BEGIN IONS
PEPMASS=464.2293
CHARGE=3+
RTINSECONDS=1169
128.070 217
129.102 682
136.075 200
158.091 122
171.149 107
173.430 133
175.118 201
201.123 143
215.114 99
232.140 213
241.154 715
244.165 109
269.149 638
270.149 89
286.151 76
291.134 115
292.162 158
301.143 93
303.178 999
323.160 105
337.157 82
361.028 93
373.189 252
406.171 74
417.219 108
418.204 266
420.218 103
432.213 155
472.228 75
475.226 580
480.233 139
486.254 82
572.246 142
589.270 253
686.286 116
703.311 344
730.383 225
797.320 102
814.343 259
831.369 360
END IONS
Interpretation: (+26.02)-LEYKQNNGDAGR
Estimated confidence: 90%
Next best: nothing close
Precursor mass error: +1.7 ppm
Cleavages seen: 10 of 11
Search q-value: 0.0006
Organism: Fusobacterium nucleatum
Observed mass: 1389.666 Da
Ion assignments:
136.08 → immonium Y
158.09 → y1-NH3
175.12 → y1
215.11 → y2-NH3
232.14 → y2
241.15 → a2
269.15 → b2
286.15 → y3-NH3
303.18 → y3
418.20 → y4
432.21 → b3
475.23 → y5
480.23 → y9++
572.25 → y6-NH3
589.27 → y6
686.29 → y7-NH3
703.31 → y7
814.34 → y8-NH3
831.37 → y8

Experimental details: Sample origin: Fusobacterium nucleatum subsp. nucleatum ATCC 23726. Experimental condition: strain: ATCC 23726. Proteins were subjected to digestion with trypsin. Fragmentation: HCD; instrument: Orbitrap Fusion.